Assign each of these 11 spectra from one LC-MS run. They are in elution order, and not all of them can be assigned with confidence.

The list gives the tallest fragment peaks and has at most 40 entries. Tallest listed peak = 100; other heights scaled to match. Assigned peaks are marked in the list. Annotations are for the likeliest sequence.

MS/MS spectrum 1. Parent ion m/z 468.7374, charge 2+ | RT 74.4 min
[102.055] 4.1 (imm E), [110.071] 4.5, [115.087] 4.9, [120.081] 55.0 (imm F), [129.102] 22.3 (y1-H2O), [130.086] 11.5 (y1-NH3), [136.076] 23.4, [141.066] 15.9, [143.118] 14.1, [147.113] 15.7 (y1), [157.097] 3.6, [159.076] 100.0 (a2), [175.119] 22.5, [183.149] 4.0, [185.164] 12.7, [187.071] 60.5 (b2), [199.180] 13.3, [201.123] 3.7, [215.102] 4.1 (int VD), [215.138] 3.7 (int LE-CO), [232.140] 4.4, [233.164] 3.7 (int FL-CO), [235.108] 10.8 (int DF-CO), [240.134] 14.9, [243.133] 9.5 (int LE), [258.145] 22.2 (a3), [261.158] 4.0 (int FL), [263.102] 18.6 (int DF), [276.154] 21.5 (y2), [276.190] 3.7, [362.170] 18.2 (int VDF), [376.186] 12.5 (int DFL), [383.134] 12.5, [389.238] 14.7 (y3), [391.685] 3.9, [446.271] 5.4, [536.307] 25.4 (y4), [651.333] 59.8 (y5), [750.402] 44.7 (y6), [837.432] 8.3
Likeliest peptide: DAVDFLEK
Estimated confidence: near certain
Source protein: Apolipophorin (2, A0A2B4RUI0)
Observed mass: 935.460 Da
Peptide ends: one end was not made by the enzyme

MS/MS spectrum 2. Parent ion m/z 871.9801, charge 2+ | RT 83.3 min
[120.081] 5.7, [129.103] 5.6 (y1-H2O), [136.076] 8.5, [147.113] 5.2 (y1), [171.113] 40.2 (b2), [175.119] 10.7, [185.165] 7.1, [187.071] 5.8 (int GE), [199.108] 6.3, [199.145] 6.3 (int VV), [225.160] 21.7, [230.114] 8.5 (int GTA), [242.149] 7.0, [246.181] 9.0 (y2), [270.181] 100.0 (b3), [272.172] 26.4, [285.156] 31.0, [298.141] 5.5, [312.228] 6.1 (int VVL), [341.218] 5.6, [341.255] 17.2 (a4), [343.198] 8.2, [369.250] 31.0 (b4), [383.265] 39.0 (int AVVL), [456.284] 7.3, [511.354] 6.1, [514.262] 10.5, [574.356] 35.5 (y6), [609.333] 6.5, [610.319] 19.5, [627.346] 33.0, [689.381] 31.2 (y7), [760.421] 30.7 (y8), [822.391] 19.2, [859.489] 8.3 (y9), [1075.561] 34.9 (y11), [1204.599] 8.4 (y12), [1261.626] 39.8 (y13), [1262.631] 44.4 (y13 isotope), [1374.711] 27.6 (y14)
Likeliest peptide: VAVVLGESEVAN(deam)GTAVVK
Estimated confidence: near certain
Observed mass: 1741.946 Da

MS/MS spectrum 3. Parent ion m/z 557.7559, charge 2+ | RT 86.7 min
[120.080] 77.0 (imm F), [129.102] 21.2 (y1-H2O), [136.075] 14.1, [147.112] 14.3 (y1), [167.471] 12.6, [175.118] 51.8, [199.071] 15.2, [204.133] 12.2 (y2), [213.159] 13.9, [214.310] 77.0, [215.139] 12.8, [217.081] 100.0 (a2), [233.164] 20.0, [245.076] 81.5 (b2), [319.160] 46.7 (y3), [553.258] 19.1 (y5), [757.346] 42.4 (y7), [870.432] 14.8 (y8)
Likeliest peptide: DELGFSFN(deam)GK
Estimated confidence: near certain
Source protein: Calsyntenin-2 (CLSTN2, A0A2B4S5H8)
Observed mass: 1113.497 Da

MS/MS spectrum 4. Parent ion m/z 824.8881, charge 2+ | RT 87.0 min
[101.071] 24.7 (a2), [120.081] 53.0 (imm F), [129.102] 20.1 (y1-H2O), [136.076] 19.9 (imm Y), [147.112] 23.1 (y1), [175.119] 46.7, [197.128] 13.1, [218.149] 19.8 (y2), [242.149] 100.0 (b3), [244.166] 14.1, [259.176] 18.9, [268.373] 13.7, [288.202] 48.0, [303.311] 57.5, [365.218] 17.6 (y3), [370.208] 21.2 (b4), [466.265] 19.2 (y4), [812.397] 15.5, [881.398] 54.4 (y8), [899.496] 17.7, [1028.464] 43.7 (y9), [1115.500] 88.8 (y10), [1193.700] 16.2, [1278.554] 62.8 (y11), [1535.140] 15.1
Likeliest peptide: AGLQYSFDEGNTFAK isolated at M+1
Estimated confidence: near certain
Observed mass: 1647.762 Da (M+1 peak)

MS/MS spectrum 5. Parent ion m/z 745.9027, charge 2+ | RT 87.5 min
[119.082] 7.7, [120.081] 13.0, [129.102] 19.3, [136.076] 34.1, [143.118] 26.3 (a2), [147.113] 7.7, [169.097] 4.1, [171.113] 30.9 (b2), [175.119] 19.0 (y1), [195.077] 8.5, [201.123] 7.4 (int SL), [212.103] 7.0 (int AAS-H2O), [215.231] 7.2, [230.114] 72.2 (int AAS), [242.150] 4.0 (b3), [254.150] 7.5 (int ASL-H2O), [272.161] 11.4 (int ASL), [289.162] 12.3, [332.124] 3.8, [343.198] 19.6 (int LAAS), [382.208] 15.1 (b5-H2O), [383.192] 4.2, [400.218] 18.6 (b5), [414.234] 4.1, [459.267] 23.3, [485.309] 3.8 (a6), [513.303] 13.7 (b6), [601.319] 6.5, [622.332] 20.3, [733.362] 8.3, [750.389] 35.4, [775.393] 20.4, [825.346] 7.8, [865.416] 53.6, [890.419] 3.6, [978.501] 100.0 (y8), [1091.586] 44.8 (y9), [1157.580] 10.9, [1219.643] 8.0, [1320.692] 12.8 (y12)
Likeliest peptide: GLAASLM(diox)KIANDVR
Estimated confidence: long shot
Observed mass: 1489.791 Da

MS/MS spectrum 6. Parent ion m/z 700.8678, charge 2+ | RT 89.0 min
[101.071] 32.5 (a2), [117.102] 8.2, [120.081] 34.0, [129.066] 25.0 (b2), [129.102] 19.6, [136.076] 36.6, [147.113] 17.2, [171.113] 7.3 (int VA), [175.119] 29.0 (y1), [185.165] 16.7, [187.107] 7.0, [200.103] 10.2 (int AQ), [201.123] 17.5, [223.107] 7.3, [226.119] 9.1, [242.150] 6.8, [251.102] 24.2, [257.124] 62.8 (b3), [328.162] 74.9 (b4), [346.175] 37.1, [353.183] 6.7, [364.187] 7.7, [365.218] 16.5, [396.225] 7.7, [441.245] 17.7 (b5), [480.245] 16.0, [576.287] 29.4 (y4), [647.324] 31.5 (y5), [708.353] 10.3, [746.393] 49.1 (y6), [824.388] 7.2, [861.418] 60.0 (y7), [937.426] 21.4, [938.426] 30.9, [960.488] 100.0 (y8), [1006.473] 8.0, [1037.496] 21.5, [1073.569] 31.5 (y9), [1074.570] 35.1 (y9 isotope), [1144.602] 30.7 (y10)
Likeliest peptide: GAQAIVDVASWQR
Estimated confidence: near certain
Observed mass: 1399.721 Da

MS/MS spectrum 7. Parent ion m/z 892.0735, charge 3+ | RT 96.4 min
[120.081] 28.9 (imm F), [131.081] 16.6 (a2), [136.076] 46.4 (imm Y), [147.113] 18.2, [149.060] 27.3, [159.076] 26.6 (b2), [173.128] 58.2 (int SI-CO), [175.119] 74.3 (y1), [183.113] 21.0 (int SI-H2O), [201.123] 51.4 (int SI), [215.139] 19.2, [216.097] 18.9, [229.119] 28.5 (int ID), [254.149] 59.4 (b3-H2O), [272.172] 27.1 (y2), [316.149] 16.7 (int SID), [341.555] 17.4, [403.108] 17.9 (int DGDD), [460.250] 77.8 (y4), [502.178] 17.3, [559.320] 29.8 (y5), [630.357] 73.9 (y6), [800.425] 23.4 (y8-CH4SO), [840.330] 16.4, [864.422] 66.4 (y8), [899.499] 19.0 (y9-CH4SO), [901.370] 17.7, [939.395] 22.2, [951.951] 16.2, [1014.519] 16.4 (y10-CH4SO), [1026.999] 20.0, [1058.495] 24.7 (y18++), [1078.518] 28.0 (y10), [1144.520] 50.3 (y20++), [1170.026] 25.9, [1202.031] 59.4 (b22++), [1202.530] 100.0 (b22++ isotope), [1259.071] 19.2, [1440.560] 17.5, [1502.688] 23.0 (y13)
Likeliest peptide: ASIDGDDVVYHNYFDVSM(ox)AVSTPR
Estimated confidence: very likely
Observed mass: 2673.199 Da
Peptide ends: one end was not made by the enzyme

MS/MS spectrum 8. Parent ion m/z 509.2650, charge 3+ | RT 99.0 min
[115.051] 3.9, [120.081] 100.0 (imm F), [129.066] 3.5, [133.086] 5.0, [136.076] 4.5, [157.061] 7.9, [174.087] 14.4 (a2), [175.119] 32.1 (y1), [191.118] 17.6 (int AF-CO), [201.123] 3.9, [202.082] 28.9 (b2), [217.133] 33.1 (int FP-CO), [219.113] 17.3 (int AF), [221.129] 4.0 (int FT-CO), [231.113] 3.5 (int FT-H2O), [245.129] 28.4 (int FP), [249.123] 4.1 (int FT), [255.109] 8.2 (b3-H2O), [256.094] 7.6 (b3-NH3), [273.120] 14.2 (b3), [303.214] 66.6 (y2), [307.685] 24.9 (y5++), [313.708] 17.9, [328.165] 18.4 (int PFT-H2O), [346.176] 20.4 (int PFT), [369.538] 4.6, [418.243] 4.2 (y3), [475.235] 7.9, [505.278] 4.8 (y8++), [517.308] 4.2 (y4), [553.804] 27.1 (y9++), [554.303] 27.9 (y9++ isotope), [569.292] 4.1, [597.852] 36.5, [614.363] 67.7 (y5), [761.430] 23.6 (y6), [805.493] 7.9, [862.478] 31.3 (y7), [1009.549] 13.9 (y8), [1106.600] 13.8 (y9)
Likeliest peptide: NSAFPFTFPVDKR
Estimated confidence: likely
Observed mass: 1524.773 Da

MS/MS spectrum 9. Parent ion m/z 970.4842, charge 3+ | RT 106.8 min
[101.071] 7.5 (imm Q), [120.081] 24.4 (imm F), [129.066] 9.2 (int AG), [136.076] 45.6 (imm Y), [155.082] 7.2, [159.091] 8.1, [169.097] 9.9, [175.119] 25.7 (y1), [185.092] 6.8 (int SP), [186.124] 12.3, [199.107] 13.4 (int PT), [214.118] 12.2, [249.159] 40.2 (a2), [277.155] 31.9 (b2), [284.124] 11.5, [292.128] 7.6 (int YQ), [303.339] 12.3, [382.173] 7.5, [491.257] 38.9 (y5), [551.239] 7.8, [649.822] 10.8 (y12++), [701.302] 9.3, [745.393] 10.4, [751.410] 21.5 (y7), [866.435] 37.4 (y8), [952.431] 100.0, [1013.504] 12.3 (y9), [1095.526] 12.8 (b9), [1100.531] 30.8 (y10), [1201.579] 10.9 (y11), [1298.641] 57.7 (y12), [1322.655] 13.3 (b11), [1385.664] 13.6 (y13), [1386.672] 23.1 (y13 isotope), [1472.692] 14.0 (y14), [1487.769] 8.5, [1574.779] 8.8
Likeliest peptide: LYYQAGYHVVQLSSPTSFDFISAASR isolated at M+2
Estimated confidence: near certain
Observed mass: 2908.431 Da (M+2 peak)

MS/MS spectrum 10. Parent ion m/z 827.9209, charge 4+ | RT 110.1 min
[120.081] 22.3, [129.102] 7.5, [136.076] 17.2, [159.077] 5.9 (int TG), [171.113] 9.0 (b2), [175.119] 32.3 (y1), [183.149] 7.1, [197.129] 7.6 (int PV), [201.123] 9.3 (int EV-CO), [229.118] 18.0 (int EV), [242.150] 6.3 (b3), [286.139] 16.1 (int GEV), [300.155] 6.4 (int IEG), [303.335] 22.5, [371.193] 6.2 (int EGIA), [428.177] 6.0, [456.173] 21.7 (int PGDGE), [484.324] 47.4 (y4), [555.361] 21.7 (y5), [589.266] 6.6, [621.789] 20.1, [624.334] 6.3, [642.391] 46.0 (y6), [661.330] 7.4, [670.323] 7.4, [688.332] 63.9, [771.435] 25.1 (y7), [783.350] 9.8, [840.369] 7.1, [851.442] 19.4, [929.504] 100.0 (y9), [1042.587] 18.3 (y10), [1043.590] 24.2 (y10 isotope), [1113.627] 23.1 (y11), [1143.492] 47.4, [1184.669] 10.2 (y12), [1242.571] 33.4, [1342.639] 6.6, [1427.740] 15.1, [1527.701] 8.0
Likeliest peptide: VAAGEMIPGDGEVIEGIAAVN(deam)EAAITGESAPVIR isolated at M+1
Estimated confidence: toss-up
Also possible: VAAGEMIPGDGEVIEGIAAVNEAAITGESAPVIR isolated at M+2 [toss-up]
The 1 Da shift has two readings: isotope or deamidation.
Observed mass: 3307.654 Da (M+1 peak)

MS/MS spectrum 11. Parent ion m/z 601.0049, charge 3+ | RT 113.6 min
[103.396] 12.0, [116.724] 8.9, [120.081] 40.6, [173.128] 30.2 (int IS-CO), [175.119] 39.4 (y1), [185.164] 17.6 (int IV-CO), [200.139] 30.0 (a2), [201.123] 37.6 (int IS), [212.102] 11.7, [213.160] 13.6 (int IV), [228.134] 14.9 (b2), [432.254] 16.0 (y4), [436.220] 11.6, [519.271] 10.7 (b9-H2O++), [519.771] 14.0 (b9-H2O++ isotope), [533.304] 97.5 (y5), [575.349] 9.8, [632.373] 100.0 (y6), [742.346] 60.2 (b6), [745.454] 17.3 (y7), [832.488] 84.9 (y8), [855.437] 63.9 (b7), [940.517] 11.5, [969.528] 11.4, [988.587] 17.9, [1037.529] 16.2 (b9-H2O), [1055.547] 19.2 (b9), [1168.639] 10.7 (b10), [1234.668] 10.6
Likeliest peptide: NIDRNELISIVTSLGR isolated at M+1
Estimated confidence: near certain
Source protein: Hemicentin-1 (HMCN1, A0A2B4SKM3)
Observed mass: 1799.993 Da (M+1 peak)

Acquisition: Digestion was done with trypsin. The measurements were made on Q Exactive HF.